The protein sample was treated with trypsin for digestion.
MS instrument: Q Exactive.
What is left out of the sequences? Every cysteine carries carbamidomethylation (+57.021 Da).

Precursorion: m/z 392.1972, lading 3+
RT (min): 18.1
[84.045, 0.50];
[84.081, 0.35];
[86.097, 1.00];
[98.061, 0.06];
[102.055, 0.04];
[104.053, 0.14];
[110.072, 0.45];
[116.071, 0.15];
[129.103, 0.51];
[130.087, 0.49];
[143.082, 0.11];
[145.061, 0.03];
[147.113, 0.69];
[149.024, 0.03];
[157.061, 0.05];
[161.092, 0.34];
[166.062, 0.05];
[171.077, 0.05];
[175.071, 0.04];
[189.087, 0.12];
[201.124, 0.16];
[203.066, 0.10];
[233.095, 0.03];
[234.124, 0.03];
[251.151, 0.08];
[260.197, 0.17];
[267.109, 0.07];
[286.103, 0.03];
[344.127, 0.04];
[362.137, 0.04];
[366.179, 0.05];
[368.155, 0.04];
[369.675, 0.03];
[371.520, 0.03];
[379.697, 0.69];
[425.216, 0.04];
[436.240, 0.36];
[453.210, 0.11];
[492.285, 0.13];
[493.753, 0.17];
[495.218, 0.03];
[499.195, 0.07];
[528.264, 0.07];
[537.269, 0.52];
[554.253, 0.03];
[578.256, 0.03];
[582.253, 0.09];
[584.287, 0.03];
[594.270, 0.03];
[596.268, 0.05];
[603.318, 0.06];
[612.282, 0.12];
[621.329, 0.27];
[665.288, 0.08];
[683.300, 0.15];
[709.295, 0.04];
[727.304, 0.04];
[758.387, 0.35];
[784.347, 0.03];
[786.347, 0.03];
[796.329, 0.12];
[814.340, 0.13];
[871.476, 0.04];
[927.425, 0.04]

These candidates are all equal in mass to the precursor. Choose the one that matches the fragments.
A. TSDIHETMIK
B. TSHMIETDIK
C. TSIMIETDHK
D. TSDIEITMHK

Answer: A
In terms of matched b and y ions, the counts are 14 for A, 6 for B, 4 for C and 8 for D.

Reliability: confident
Fragment matches: {"immonium L/I": 86.10, "y6++": 379.70, "y1": 147.11, "y9++": 537.27, "y1-H2O": 129.10, "immonium E-H2O": 84.05, "y1-NH3": 130.09, "immonium H": 110.07, "y7++": 436.24, "immonium K-NH3": 84.08, "y6": 758.39, "a2": 161.09, "y5": 621.33, "y2": 260.20, "y8++": 493.75, "b6": 683.30, "immonium M": 104.05, "y4": 492.29, "b2": 189.09, "internal SDIH": 453.21, "internal SD": 203.07, "internal IH": 251.15, "b6-H2O": 665.29, "y9-H2O++": 528.26, "internal HETM": 499.20, "internal HE": 267.11, "y5-H2O": 603.32, "b2-H2O": 171.08, "internal DIH": 366.18, "internal ETM-H2O": 344.13, "internal SD-CO": 175.07, "internal ETM": 362.14, "y7": 871.48, "internal HET": 368.16, "immonium E": 102.06, "internal TM": 233.10, "b5": 554.25, "b3-H2O": 286.10, "internal DIHE": 495.22, "b7": 784.35}